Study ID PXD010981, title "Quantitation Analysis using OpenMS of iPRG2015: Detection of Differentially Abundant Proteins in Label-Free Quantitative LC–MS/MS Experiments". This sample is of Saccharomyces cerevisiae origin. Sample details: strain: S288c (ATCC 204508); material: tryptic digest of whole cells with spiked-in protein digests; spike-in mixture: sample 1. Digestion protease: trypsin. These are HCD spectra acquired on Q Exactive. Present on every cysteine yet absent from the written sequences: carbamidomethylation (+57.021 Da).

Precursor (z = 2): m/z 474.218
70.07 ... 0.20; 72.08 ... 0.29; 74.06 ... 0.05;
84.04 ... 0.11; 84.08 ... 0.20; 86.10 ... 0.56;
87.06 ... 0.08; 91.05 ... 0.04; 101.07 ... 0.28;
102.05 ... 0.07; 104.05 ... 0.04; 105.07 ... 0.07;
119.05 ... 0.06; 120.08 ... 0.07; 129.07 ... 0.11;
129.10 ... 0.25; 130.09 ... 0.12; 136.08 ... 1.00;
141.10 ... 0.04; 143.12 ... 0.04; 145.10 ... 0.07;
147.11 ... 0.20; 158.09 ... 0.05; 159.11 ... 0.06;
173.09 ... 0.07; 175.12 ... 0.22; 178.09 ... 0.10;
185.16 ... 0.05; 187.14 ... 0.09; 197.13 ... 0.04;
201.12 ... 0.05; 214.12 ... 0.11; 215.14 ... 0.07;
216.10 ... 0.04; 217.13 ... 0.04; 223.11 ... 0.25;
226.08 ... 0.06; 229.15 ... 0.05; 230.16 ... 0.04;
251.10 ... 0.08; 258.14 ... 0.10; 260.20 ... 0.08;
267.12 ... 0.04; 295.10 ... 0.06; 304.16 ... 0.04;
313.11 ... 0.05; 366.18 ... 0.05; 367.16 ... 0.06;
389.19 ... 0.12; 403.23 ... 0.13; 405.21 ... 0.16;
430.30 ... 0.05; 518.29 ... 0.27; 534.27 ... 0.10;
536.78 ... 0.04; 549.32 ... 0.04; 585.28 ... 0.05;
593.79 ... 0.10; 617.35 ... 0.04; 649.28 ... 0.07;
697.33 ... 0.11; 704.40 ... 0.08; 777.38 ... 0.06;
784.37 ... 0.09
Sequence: YSYMGAQK (0.99)
Modifications: none
Molecular formula: C42H62N10O13S
Theoretical neutral mass: 946.4219 Da
Intensity explained: 41%
Cleavages seen: 5 of 7
Protein match: Uncharacterized protein YGL082W (YGL082W, P53155)
Residues: 145-152
Taxon: Saccharomyces cerevisiae
Fragment assignments: imm. Q-NH3 (84.04); imm. K-NH3 (84.08); imm. Q (101.07); imm. M (104.05); y1-H2O (129.10); y1-NH3 (130.09); imm. Y (136.08); y1 (147.11); a2 (223.11); b2 (251.10); y2-NH3 (258.14); y4 (403.23); y5 (534.27); y6 (697.33); y7 (784.37)